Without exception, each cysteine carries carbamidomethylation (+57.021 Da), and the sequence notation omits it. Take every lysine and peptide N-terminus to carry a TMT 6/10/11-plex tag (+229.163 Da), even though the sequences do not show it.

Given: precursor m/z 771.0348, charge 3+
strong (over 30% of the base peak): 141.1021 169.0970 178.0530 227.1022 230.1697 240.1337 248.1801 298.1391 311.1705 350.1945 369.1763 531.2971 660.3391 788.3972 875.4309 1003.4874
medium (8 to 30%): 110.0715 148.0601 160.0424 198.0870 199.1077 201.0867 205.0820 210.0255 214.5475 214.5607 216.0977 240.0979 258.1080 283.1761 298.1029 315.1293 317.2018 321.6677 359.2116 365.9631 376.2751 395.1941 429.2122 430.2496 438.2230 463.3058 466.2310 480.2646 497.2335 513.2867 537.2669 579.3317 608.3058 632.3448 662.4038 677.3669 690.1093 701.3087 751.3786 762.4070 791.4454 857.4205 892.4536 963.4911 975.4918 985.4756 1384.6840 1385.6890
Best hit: EATEQSQPAAAPEAPAAEQGE
Posterior probability: 99%
Modified residues: only the fixed ones | Precursor mass error: +0.5 ppm | Intensity explained: 50% | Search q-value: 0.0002 | Neutral mass: 2310.083 Da | Order not fixed by the main ion series: P8-A14, P15-Q19
Fragment ions: y1 at 148.06, y2 at 205.08, y7 at 701.31, b1 at 359.21, b2 at 430.25, b3 at 531.30, b4 at 660.34, b5 at 788.40, b6 at 875.43, b7 at 1003.49, y3-H2O at 315.13, b3-H2O at 513.29, b6-H2O at 857.42, b7-H2O at 985.48, a4 at 632.34, a7 at 975.49, int PAA at 240.13, int APE at 298.14, int PAAA at 311.17, int AAPE at 369.18, int PEAP at 395.19, int PEAPA at 466.23, int PAAEQ at 497.23, int PAAAPE at 537.27, cleaved tag at 230.17

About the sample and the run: The proteins were cleaved with trypsin.